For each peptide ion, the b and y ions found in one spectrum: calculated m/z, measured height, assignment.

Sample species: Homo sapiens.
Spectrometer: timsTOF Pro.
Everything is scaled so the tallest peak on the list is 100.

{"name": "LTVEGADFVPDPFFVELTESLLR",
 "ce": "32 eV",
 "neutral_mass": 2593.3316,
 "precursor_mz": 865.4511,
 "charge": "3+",
 "productMz": [401.287, 488.319, 500.271, 571.309, 686.336, 718.409, 831.493, 831.940, 833.404, 932.472, 960.536, 1206.673],
 "abundance": [100, 44, 70, 66, 78, 78, 30, 60, 87, 54, 40, 9],
 "label": ["y3", "y4", "b5", "b6", "b7", "y6", "y7", "y14^2", "b8", "b9", "y8", "y10"]}

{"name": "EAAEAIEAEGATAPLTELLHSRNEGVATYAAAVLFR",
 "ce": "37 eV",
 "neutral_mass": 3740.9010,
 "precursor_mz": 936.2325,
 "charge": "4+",
 "productMz": [272.124, 472.204, 585.288, 676.414, 714.330, 785.368, 862.958, 914.410, 1109.092],
 "abundance": [35, 100, 53, 67, 69, 49, 58, 69, 39],
 "label": ["b3", "b5", "b6", "y6", "b7", "b8", "y16^2", "b9", "y20^2"]}

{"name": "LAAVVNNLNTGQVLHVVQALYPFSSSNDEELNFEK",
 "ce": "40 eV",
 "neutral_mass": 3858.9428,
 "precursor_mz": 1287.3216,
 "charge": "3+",
 "productMz": [537.267, 568.345, 650.351, 821.865, 971.547, 1028.089, 1109.621, 1275.197, 1311.570],
 "abundance": [35, 61, 66, 57, 41, 43, 80, 100, 28],
 "label": ["y4", "b6", "y5", "y14^2", "b19^2", "b20^2", "b21^2", "b24^2", "y11"]}

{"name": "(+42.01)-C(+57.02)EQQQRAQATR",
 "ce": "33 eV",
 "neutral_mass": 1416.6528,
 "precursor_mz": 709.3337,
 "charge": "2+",
 "productMz": [460.150, 588.208, 702.401, 716.267, 830.459, 958.518],
 "abundance": [97, 45, 100, 75, 95, 88],
 "label": ["b3", "b4", "y6", "b5", "y7", "y8"]}

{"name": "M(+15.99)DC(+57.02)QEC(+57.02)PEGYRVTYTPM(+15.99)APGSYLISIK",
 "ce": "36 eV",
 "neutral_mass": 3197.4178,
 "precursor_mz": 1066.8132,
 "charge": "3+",
 "productMz": [263.070, 423.100, 460.313, 551.159, 646.850, 680.201, 697.373, 771.294, 778.905, 821.818, 829.429, 840.232, 878.963, 903.350, 953.874, 977.567, 1048.604, 1066.327, 1067.056, 1111.437, 1180.104, 1195.639, 1260.119, 1292.692, 1370.063],
 "abundance": [80, 37, 28, 85, 100, 58, 79, 53, 55, 83, 42, 46, 68, 34, 68, 52, 45, 39, 64, 40, 24, 5, 47, 39, 29],
 "label": ["b2", "b3", "y4", "b4", "y12^2", "b5", "y13^2", "b12^2", "y14^2", "b13^2", "y15^2", "b6", "y16^2", "b14^2", "b15^2", "y9", "y10", "b8", "y19^2", "b18^2", "y21^2", "y11", "y22^2", "y12", "b23^2"]}

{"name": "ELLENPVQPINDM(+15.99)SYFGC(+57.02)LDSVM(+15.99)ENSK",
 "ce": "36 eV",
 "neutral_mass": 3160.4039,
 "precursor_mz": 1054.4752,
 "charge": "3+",
 "productMz": [348.188, 477.230, 485.261, 599.304, 624.266, 696.356, 701.802, 723.334, 795.425, 810.366, 826.850, 923.483, 925.393, 1119.971, 1184.000, 1255.529],
 "abundance": [100, 38, 38, 26, 14, 18, 32, 27, 23, 24, 22, 29, 14, 4, 18, 19],
 "label": ["y3", "y4", "b4", "b5", "y5", "b6", "y12^2", "y6", "b7", "y7", "y14^2", "b8", "y8", "y19^2", "y20^2", "y11"]}

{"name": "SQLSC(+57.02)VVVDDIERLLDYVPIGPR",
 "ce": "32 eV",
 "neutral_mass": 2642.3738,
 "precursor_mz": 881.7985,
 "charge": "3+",
 "productMz": [416.214, 539.330, 638.398, 774.381, 801.462, 807.911, 828.459, 864.453, 916.489, 921.967, 935.507, 1114.591, 1158.101, 1214.649],
 "abundance": [100, 47, 53, 95, 60, 74, 19, 18, 49, 63, 48, 36, 41, 84],
 "label": ["b4", "y5", "y6", "b7", "y7", "b14^2", "y14^2", "b15^2", "y8", "b16^2", "y16^2", "y19^2", "b20^2", "y21^2"]}

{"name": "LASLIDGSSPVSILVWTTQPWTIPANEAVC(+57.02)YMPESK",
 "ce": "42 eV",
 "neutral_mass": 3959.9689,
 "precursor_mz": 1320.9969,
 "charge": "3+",
 "productMz": [460.240, 498.329, 591.281, 613.356, 757.409, 844.441, 914.375, 1353.762, 1608.740],
 "abundance": [99, 72, 81, 96, 100, 81, 29, 87, 93],
 "label": ["y4", "b5", "y5", "b6", "b8", "b9", "y7", "b14", "y14"]}

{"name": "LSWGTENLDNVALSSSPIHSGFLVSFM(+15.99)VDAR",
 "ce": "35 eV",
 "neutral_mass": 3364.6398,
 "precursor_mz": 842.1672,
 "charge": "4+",
 "productMz": [460.251, 741.364, 788.357, 846.432, 1016.468],
 "abundance": [50, 100, 58, 50, 64],
 "label": ["y4", "y13^2", "b7", "y15^2", "b9"]}

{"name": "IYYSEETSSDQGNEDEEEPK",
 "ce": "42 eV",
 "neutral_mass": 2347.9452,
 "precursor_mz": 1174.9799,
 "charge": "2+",
 "productMz": [440.218, 785.335, 875.363, 886.383, 973.415, 1046.427, 1174.486, 1175.474, 1289.513, 1303.532],
 "abundance": [69, 31, 18, 100, 15, 68, 94, 88, 37, 27],
 "label": ["b3", "b6", "y7", "b7", "b8", "y9", "y10", "b10", "y11", "b11"]}

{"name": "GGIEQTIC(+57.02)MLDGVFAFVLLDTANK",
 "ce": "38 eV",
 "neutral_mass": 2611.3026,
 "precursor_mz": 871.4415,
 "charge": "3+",
 "productMz": [228.134, 261.156, 433.241, 437.256, 485.235, 510.790, 546.308, 548.267, 586.283, 619.843, 661.352, 699.367, 774.436, 811.943, 859.398, 873.504, 877.463, 990.438, 1020.572, 1091.609, 1218.549, 1238.678, 1275.571, 1509.795],
 "abundance": [74, 90, 93, 42, 81, 88, 42, 98, 29, 55, 78, 100, 34, 47, 44, 6, 55, 14, 35, 24, 28, 49, 31, 27],
 "label": ["b3", "y2", "y4", "y8^2", "b5", "y9^2", "y10^2", "y5", "b6", "y11^2", "y6", "b7", "y7", "y15^2", "b8", "y8", "y16^2", "b9", "y9", "y10", "b11", "y11", "b12", "y14"]}

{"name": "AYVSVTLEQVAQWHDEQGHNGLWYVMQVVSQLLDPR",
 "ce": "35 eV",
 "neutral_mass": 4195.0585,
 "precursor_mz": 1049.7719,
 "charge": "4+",
 "productMz": [235.108, 272.172, 334.176, 387.199, 464.267, 500.283, 513.801, 520.277, 613.367, 621.324, 643.350, 692.884, 734.408, 741.425, 774.416, 828.457, 863.451, 927.526, 1026.594, 1090.578, 1154.653, 1161.615],
 "abundance": [5, 94, 35, 100, 52, 73, 45, 45, 30, 52, 34, 60, 12, 42, 50, 64, 69, 100, 37, 12, 21, 20],
 "label": ["b2", "y2", "b3", "y3", "y8^2", "y4", "y9^2", "b5", "y5", "b6", "y11^2", "y12^2", "b7", "y6", "y13^2", "y7", "b8", "y8", "y9", "b10", "y10", "b11"]}

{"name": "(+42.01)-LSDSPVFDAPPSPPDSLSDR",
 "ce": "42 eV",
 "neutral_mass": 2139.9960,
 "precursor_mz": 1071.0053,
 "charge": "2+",
 "productMz": [490.262, 577.294, 692.321, 1070.511, 1071.499],
 "abundance": [61, 74, 37, 100, 21],
 "label": ["y4", "y5", "y6", "y10", "b10"]}